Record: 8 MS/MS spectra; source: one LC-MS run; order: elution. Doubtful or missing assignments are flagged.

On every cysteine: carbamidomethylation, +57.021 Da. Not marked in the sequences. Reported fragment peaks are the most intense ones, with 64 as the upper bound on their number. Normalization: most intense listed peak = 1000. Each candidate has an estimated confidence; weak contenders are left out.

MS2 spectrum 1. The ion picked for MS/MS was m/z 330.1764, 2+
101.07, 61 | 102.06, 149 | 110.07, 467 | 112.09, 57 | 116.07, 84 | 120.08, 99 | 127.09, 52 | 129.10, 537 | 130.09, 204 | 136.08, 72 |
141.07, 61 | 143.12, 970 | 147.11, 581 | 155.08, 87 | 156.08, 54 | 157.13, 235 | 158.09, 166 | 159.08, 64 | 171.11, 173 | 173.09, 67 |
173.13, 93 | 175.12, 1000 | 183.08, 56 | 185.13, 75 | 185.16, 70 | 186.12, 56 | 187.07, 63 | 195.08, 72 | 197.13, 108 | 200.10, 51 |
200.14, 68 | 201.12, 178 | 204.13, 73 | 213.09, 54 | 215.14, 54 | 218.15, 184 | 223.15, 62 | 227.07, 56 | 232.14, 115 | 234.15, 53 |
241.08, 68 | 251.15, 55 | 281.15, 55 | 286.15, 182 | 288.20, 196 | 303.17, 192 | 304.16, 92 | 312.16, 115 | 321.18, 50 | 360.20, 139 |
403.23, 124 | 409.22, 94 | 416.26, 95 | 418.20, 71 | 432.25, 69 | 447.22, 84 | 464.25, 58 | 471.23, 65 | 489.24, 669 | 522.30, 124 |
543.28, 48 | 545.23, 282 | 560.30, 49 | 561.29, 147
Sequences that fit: none found

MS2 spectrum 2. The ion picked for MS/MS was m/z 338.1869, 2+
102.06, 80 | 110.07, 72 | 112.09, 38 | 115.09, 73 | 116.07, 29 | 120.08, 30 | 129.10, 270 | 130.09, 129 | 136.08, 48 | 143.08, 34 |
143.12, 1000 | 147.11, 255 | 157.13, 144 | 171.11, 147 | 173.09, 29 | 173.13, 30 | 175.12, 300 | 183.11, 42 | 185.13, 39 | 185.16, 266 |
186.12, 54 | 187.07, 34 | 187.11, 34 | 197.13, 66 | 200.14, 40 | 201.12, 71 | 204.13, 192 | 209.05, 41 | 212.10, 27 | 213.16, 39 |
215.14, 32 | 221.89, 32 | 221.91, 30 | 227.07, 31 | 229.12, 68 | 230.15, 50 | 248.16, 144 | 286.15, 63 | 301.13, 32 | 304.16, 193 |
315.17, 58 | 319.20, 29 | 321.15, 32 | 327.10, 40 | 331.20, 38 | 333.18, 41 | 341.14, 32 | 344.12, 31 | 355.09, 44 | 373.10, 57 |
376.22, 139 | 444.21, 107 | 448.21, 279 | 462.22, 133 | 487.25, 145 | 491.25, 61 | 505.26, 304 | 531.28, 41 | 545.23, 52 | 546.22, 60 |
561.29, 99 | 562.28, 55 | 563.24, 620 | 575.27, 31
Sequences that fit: unidentified

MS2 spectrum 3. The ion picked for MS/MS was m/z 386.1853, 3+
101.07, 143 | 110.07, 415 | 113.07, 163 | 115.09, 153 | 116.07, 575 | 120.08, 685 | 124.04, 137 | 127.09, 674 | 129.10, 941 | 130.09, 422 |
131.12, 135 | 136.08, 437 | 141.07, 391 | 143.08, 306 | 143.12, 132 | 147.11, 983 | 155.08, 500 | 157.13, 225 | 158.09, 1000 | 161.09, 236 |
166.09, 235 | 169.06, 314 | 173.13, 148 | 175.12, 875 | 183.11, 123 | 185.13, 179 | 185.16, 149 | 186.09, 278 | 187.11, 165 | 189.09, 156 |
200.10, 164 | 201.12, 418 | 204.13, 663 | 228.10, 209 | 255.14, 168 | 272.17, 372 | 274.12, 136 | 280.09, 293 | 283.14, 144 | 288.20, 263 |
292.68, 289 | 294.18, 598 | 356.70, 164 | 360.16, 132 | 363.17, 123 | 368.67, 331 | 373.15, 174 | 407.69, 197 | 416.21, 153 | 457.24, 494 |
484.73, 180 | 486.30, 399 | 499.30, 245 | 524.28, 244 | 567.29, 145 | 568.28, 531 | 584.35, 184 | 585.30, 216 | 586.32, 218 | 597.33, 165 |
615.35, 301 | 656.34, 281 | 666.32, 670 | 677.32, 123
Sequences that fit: none found

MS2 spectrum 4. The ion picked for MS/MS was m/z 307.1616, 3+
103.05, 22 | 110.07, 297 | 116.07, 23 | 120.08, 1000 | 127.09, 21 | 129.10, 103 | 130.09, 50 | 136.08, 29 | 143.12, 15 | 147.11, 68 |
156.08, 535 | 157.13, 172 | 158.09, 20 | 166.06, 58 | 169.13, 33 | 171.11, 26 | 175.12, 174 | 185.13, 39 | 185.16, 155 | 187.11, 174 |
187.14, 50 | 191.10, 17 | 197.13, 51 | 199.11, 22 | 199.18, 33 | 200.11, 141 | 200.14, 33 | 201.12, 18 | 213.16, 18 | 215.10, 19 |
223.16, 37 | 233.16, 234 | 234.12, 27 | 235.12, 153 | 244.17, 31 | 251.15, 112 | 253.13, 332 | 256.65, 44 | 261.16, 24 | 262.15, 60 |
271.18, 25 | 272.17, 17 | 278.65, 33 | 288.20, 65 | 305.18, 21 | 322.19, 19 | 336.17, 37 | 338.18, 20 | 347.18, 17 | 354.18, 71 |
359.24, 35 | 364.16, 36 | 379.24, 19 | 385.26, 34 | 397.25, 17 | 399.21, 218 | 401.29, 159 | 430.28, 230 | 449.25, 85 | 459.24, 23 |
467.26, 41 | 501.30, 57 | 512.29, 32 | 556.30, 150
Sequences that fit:
1) PSSM[Oxidation]AAAIR [35%]
Peak labels:
* 430.28 = y4
* 175.12 = y1
* 288.20 = y2
* 359.24 = y3
* 271.18 = y2-NH3
* 158.09 = y1-NH3

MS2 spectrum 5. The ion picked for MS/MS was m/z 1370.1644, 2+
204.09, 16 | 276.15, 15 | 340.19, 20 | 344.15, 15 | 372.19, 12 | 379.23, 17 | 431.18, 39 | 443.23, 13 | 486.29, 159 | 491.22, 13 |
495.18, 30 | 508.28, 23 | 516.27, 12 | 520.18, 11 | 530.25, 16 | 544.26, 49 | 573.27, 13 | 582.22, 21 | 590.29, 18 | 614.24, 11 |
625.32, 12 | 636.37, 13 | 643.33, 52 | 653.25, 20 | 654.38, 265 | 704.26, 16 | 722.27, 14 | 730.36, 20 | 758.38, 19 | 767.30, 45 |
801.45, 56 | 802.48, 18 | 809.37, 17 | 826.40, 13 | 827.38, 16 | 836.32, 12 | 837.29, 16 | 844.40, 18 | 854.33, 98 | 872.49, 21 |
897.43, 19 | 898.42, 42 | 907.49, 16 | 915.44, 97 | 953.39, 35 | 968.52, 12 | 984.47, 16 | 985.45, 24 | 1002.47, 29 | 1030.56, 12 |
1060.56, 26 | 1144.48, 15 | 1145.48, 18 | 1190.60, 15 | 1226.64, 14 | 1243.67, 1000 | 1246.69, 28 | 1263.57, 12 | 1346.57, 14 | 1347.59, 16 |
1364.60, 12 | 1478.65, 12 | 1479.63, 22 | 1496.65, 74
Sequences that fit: unknown

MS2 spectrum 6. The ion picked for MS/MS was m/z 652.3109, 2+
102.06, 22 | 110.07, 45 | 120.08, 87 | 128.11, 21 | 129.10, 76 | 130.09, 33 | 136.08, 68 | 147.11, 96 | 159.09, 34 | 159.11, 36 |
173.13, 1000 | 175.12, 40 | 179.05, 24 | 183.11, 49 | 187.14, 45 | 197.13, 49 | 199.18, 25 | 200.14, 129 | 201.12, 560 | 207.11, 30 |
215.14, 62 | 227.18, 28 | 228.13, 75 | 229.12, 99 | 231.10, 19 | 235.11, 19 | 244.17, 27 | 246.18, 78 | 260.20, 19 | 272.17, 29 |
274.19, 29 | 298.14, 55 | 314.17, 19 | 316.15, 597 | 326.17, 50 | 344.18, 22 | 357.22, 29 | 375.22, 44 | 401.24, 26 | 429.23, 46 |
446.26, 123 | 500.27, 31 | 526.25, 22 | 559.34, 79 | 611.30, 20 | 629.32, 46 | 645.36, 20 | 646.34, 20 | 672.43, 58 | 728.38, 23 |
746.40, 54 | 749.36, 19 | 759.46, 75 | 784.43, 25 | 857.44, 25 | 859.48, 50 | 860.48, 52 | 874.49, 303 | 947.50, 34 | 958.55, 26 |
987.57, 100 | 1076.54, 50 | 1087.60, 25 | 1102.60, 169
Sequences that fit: unidentified
Part of the spectrum fits: SLDLDSIIAEVK, 2+, precursor 651.86. Ions: y1 147.11, b2 201.12, y2 246.18, b3 316.15, y3 375.22, b4 429.23, y4 446.26, y5 559.34, y6 672.43, y7 759.46, y8 874.49, y9 987.57, y10 1102.60

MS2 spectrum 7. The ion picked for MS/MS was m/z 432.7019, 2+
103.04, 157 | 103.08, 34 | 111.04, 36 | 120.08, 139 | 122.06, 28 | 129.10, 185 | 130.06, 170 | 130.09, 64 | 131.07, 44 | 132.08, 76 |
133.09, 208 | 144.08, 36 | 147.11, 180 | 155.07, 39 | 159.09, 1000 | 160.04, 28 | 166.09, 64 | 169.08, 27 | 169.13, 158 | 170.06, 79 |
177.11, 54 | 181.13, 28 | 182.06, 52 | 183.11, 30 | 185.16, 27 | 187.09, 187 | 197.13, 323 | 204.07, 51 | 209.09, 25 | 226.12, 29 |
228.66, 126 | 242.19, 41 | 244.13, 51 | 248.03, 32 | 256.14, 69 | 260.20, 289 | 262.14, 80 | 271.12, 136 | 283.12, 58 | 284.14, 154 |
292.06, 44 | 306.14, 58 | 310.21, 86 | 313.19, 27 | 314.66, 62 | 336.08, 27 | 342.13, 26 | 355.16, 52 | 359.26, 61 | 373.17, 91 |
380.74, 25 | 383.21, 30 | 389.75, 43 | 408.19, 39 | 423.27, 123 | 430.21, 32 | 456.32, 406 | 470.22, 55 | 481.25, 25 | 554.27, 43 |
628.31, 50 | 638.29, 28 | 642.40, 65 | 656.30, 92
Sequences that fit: no confident match

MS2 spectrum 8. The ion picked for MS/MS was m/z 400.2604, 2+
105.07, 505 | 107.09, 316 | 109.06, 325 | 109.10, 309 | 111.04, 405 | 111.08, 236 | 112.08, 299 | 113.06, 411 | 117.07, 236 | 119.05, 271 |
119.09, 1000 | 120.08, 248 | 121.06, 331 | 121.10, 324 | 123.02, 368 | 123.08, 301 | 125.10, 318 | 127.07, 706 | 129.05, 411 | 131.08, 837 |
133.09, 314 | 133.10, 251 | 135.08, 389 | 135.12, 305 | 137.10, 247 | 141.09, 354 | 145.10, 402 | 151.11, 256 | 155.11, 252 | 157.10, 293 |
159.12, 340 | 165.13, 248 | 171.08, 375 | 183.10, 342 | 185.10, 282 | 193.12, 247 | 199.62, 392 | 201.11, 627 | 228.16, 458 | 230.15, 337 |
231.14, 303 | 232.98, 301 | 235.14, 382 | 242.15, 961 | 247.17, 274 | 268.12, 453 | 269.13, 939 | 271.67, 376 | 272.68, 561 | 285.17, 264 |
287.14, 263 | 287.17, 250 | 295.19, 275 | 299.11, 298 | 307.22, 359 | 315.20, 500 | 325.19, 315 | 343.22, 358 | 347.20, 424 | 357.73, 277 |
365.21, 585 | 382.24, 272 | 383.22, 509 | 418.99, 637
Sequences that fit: unassigned

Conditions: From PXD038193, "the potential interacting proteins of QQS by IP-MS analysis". The sample was sourced from Arabidopsis thaliana. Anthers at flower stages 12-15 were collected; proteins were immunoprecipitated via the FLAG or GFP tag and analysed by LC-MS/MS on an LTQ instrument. Conditions of this sample: material: anthers; time: flower stage 12-15; genotype: wild type; extract: anti-FLAG immunoprecipitation. The proteins underwent trypsin digestion. The instrument in this experiment was LTQ; ions were fragmented by HCD.